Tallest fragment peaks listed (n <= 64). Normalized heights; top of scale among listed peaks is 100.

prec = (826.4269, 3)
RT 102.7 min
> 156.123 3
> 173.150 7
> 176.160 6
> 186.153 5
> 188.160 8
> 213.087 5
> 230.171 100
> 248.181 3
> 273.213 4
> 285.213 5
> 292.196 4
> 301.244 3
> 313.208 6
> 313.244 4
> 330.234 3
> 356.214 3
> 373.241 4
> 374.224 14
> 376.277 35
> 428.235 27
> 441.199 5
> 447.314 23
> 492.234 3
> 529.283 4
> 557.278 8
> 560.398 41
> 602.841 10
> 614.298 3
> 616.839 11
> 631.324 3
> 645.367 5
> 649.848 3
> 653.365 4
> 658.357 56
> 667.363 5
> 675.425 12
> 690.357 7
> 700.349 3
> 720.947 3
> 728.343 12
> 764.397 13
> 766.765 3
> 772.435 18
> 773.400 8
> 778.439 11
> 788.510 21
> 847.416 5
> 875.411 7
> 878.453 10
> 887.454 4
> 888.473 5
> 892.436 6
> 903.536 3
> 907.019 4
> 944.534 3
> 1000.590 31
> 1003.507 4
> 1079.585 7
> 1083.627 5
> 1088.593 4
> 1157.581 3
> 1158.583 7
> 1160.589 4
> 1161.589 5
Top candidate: [TMT6plex]-M[Oxidation]DEGNFK[TMT6plex]T[Phospho]PDIDLAK[TMT6plex], very high
Modifications: a TMT 6/10/11-plex tag on the N-terminus, oxidation on M1, a TMT 6/10/11-plex tag on K7, phosphorylation on T8 and a TMT 6/10/11-plex tag on K15; Formula: C97[13C]12H177N21[15N]3O36PS; Calculated mass: 2476.2529 Da; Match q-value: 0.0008; Species: Mus musculus; Neutral mass: 2476.259 Da
Fragment matches:
y1: 376.277
y2: 447.314
y3: 560.398
y4: 675.425
y5: 788.510
y6: 903.536
y7: 1000.590
b2: 492.234
y8-H3PO4: 1083.627
y9-H3PO4^2+: 720.947
y13-H3PO4^2+: 944.534
b2-CH4SO: 428.235
b3-CH4SO: 557.278
b4-CH4SO: 614.298
b5-CH4SO: 728.343
b6-CH4SO: 875.411
b8-H3PO4^2+: 690.357
int. PDID: 441.199
cleaved tag: 230.171

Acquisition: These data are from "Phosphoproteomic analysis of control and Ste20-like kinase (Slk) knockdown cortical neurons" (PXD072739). The sample is from Mus musculus. Conditions of this sample: material: cultured cortical neurons; time: 14-15 days in vitro; medium: Basal Medium Eagle with B-27, FBS, glucose, L-glutamine; extract: phosphopeptide enrichment; mixed conditions: control vector (channels 126-128C) and Slk knockdown shRNA (channels 129N-131). The protein sample was treated with trypsin for digestion. How were the spectra acquired? On Q Exactive, using HCD.